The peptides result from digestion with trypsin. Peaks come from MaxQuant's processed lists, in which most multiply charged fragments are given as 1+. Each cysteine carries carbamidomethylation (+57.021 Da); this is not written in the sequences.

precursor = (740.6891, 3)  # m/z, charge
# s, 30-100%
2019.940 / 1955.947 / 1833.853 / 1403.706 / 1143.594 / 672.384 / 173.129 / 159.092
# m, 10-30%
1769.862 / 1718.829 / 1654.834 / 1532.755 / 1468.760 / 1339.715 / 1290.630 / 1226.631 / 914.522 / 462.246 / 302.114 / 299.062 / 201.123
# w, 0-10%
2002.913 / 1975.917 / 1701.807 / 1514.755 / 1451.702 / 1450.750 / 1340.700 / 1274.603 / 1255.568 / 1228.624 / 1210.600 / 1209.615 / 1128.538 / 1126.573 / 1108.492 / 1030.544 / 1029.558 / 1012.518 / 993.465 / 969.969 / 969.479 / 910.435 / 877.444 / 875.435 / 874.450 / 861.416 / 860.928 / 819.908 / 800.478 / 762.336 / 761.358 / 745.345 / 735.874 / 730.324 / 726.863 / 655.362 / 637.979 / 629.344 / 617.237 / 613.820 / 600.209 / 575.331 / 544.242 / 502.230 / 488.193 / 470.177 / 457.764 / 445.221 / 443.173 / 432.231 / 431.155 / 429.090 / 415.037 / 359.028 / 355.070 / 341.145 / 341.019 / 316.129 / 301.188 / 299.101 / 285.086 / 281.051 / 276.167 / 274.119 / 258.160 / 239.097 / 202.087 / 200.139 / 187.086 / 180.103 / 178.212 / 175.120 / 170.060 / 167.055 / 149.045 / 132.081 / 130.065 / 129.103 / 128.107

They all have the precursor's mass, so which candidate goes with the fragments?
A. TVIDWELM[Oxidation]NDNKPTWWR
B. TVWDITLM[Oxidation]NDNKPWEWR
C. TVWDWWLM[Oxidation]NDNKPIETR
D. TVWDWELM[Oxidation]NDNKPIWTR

It's D: TVWDWELM[Oxidation]NDNKPIWTR.

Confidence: confident
Peak labels:
175.120 y1 +R
276.167 y2 +T
462.246 y3 +W
575.331 y4 +I
672.384 y5 +P
800.478 y6 +K
914.522 y7 +N
457.764 y7²⁺
1029.558 y8 +D
1143.594 y9 +N
1290.630 y10 +M[Oxidation]
1403.706 y11 +L
1532.755 y12 +E
1718.829 y13 +W
1833.853 y14 +D
2019.940 y15 +W
201.123 b2 +TV
502.230 b4 +WD
445.221 y3-NH3
655.362 y5-NH3
1012.518 y8-NH3
1126.573 y9-NH3
1226.631 y10-CH4SO
1339.715 y11-CH4SO
1468.760 y12-CH4SO
1514.755 y12-H2O
1654.834 y13-CH4SO
1701.807 y13-NH3
1769.862 y14-CH4SO
1955.947 y15-CH4SO
2002.913 y15-NH3
173.129 a2
274.119 int. WD-CO
302.114 int. WD
316.129 int. WE
431.155 int. DWE
488.193 int. WDW
544.242 int. DWEL
617.237 int. WDWE
159.092 imm W